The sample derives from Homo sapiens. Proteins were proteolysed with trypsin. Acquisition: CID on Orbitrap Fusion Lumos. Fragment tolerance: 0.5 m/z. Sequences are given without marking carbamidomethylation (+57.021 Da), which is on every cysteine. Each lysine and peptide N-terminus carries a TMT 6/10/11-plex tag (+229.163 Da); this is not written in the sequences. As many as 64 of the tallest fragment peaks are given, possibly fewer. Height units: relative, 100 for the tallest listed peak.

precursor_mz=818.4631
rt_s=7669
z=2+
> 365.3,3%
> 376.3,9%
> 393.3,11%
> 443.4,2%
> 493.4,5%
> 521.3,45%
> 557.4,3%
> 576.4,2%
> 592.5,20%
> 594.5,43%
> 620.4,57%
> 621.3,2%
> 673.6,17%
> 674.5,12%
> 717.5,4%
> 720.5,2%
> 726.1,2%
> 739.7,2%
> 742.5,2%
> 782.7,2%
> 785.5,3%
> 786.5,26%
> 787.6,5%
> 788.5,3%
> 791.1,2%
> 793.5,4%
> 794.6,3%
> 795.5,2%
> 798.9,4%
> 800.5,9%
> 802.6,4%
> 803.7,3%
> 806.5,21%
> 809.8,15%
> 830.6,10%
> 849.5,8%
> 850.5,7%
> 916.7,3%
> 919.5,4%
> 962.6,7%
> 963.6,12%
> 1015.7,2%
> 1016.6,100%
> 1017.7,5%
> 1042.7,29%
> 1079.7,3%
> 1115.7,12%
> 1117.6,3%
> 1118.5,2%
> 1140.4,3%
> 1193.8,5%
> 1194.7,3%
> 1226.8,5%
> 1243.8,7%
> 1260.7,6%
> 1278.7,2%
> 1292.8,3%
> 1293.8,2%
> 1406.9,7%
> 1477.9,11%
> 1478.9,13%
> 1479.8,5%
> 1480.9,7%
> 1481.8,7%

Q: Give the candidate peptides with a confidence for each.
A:
1. YQVPLPDSMK (almost certain, 99%)

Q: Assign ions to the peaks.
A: 365.3 -> a1, 376.3 -> y1, 393.3 -> b1, 493.4 -> a2, 521.3 -> b2, 576.4 -> y3-H2O, 592.5 -> a3, 594.5 -> y3, 620.4 -> b3, 621.3 -> b3 isotope, 717.5 -> b4, 802.6 -> a5, 806.5 -> y5, 809.8 -> prec-H2O(2+), 830.6 -> b5, 919.5 -> y6, 1016.6 -> y7, 1017.7 -> y7 isotope, 1042.7 -> b7, 1115.7 -> y8, 1226.8 -> y9-NH3, 1260.7 -> b9

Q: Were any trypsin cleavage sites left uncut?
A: No, none.

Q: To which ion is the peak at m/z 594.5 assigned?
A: The peak at m/z 594.5 is the ion y3, which here means the last 3 residues (SMK), charge 1+.

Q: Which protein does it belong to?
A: Trans-acting T-cell-specific transcription factor GATA-3 (GATA3, P23771), residues 186 to 195.

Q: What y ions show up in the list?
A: y1, y3, y5, y6, y7 and y8.